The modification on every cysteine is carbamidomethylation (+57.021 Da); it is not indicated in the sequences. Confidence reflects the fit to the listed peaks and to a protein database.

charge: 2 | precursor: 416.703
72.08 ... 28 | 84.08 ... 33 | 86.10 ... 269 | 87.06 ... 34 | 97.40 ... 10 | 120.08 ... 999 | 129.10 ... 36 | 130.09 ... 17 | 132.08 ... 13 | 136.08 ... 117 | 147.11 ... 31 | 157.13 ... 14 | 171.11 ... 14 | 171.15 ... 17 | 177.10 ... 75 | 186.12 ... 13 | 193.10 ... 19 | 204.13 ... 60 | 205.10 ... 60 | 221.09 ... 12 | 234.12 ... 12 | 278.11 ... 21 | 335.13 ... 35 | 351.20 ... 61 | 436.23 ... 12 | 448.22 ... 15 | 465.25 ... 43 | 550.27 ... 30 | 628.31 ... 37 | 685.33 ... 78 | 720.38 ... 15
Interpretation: FGYNFGK (confidence 99%)
Mods: none
Molecular formula: C41H53N9O10
Share of listed intensity explained: 81%
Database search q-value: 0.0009
Precursor neutral mass: 831.391 Da
Peptide ends: one end was not made by the enzyme
Interpreted peaks:
imm K-NH3: 84.08
imm N: 87.06
imm F: 120.08
y1-H2O: 129.10
y1-NH3: 130.09
imm Y: 136.08
y1: 147.11
a2: 177.10
y2-H2O: 186.12
internal-GY-CO: 193.10
y2: 204.13
b2: 205.10
internal-GY: 221.09
internal-YN: 278.11
internal-GYN: 335.13
y3: 351.20
y4-NH3: 448.22
y4: 465.25
y5: 628.31
y6: 685.33

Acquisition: Sample origin: Porites lobata. Sample details: material: coral fragment; extract: host S9 post-mitochondrial protein fraction, tryptic digest. The digest was prepared with trypsin. Spectra were acquired by HCD fragmentation; the instrument was Q Exactive.